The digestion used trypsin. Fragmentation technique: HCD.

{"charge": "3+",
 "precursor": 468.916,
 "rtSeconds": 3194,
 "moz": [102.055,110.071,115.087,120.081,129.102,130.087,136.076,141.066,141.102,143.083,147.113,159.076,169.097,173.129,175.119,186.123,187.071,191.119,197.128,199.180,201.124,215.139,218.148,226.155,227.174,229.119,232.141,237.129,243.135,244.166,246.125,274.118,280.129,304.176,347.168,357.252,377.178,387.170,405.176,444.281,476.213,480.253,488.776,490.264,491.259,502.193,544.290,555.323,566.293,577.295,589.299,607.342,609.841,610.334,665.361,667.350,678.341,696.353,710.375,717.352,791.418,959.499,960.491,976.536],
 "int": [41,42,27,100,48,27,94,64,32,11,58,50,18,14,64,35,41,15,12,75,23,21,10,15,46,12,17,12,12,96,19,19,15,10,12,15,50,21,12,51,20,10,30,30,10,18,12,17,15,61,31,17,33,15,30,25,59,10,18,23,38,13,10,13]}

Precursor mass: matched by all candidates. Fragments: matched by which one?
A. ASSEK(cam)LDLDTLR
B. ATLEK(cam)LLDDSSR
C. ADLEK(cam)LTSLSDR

C, namely ADLEK(cam)LTSLSDR. b and y ions with a match: 3 for A, 2 for B and 11 for C.

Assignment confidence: 0.90
Interpreted peaks: E immonium at 102.055; a2+ at 159.076; y1+ at 175.119; b2+ at 187.071; y3+ at 377.178; y8-NH3++ at 480.253; y8++ at 488.776; y4+ at 490.264; y9-H2O++ at 544.290; y5+ at 577.295; y10++ at 609.841; y11++ at 667.350; y6+ at 678.341; b6-NH3+ at 710.375; y7+ at 791.418; y8+ at 976.536